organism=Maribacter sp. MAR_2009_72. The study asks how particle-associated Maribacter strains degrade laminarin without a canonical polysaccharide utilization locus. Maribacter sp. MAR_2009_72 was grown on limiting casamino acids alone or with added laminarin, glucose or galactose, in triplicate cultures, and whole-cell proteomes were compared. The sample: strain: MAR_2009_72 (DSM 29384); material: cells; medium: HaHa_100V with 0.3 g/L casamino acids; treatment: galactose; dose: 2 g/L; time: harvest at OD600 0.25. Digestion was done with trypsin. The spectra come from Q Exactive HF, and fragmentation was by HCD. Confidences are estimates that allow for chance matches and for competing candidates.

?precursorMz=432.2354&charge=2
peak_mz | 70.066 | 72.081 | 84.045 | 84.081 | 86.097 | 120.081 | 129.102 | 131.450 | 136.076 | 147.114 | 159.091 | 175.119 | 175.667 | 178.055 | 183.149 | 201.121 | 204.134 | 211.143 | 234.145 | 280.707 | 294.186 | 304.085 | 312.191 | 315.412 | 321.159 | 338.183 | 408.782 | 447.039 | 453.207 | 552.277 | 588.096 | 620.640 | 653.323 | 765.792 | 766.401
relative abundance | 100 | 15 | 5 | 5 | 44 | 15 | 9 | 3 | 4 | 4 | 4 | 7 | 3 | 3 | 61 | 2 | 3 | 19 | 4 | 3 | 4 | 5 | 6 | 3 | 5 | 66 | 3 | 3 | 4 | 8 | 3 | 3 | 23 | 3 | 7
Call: PLTVDYR (0.99)
PTMs: none | Chemical formula: C39H62N10O12 | Calculated monoisotopic mass: 862.4549 Da | Mass error: +1.6 ppm | Bonds covered: 6 of 6 | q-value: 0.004 | Observed mass: 862.456 Da | Specificity: one end was not made by the enzyme | Stretches of unproven order: none
Identified fragments: imm. P 70.066, imm. V 72.081, imm. L/I 86.097, imm. Y 136.076, y1 175.119, a2 183.149, int(TV) 201.121, b2 211.143, b3-H2O 294.186, b3 312.191, y2-NH3 321.159, y2 338.183, y3 453.207, y4 552.277, y5 653.323, y6 766.401